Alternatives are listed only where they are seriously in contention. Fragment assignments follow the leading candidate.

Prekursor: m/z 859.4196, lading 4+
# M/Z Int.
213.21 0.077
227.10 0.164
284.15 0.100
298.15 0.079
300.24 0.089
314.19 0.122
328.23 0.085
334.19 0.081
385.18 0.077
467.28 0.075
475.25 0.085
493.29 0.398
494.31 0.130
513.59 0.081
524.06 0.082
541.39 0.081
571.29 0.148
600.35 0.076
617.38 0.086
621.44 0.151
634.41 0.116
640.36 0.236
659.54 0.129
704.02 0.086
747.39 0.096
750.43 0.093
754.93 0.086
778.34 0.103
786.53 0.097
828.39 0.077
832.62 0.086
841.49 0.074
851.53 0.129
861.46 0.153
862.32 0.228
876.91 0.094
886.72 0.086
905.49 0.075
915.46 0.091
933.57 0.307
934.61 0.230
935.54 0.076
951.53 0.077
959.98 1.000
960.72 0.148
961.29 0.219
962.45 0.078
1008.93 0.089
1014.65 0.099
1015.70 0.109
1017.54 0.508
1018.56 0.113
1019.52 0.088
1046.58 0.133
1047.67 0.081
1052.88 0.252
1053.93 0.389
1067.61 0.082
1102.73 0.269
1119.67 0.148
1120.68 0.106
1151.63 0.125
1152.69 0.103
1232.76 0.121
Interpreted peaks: 493.29: y4+ | 621.44: y5+ | 750.43: y6+ | 851.53: y7+ | 1014.65: y8+ | 1151.63: y9+ | 959.98: y16++ | 1052.88: y18++ | 284.15: b3+ | 571.29: b6+ | 786.53: b8+ | 933.57: b9+ | 467.28: b9++ | 1119.67: b11+ | 1232.76: b12+ | 915.46: b9-H2O+ | 905.49: a9+ | 640.36: b7-H2O+ or y16+++ | 494.31: y4+ 13C | 934.61: b9+ 13C | 1120.68: b11+ 13C | 1152.69: y9+ 13C
Possible peptides:
1. VSPESASQFGELVADPVTNELLHYTEKPETF, confident
Chemical formula: C154H232N36O53
Backbone bonds with an ion: 14 of 30
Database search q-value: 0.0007
Neutral mass: 3433.649 Da

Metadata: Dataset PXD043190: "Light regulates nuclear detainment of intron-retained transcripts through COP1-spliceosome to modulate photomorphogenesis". The origin of the sample is Arabidopsis thaliana. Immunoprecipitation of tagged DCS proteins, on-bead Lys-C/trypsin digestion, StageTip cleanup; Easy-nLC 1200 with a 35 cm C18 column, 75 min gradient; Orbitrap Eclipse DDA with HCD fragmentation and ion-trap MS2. The digestion used trypsin. Note that fragmentation was by HCD. Fragment m/z values are accurate only to about 0.5.